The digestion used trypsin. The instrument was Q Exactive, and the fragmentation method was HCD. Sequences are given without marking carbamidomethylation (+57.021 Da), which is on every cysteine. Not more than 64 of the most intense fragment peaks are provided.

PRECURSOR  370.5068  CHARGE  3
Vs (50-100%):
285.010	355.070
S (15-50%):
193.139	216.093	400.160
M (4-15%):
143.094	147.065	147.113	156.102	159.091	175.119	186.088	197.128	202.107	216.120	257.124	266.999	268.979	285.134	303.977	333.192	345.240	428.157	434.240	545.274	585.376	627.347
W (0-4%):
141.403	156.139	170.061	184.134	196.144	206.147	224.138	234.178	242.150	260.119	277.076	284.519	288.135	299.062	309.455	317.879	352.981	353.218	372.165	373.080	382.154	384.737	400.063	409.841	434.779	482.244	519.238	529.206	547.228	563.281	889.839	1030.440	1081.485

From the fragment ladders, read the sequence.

The precursor ion at m/z 370.5068 carries charge 3+, so its neutral mass is 1108.499 Da.

y series, read from the C-terminus, starting from water plus a proton (19.018):
y1 147.113: +128.095 = K
y2 333.192: +186.079 = W
y3 434.240: +101.048 = T
y4 563.281: +129.041 = E
The whole peptide (MH+) lies 546.22 above the last y ion, matching a gap, not read here

Here is the b series, read from the N-terminus and starting from a proton (1.007):
b2 285.134: +284.127 = a gap, perhaps F + H
b3 400.160: +115.026 = D
b4 547.228: +147.068 = F

Combined: [284.127]DFETWK. These steps give only the mass of each gap.

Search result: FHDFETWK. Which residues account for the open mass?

284.127 Da is FH, whose residues add up to 284.127.
Its calculated mass is 1108.498 Da, and the precursor gives 1108.499.

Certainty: near certain
Assigned peaks:
| m/z | ion |
|---|---|
| 400.160 | b3 |
| 147.113 | y1 |
| 285.134 | b2 |
| 545.274 | y4-H2O |
| 333.192 | y2 |
| 434.240 | y3 |
| 159.091 | imm. W |
| 547.228 | b4 |
| 519.238 | a4 |
| 382.154 | b3-H2O |
| 372.165 | a3 |
| 563.281 | y4 |